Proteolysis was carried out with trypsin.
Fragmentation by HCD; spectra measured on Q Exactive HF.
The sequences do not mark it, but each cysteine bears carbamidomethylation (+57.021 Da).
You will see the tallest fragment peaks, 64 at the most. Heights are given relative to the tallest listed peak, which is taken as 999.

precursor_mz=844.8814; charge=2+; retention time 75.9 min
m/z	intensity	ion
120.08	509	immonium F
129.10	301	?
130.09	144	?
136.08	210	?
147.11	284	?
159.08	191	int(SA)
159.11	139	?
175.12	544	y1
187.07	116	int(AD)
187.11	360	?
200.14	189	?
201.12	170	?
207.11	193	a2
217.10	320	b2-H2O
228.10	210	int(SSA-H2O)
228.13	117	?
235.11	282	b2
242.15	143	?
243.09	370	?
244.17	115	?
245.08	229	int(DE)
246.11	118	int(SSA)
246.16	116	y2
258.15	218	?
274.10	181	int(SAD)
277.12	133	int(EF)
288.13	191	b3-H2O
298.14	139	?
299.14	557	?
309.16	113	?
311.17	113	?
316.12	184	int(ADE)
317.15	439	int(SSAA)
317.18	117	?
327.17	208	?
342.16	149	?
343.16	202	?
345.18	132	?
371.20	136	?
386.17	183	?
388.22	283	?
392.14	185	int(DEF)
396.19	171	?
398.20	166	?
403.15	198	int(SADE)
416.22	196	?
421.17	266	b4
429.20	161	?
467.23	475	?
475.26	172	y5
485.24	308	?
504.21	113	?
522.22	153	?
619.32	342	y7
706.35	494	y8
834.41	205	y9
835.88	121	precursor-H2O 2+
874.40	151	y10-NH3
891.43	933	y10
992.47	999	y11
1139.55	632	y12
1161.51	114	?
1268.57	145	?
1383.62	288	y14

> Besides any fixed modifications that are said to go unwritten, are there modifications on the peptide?
No, there is none to report.

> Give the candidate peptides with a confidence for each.
FSADEFTGQSGSSAAAR [0.99]

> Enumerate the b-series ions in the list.
b2 and b4.

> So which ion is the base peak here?
mz=992.47; ion=y11; description=the last 11 residues (TGQSGSSAAAR), charge 1+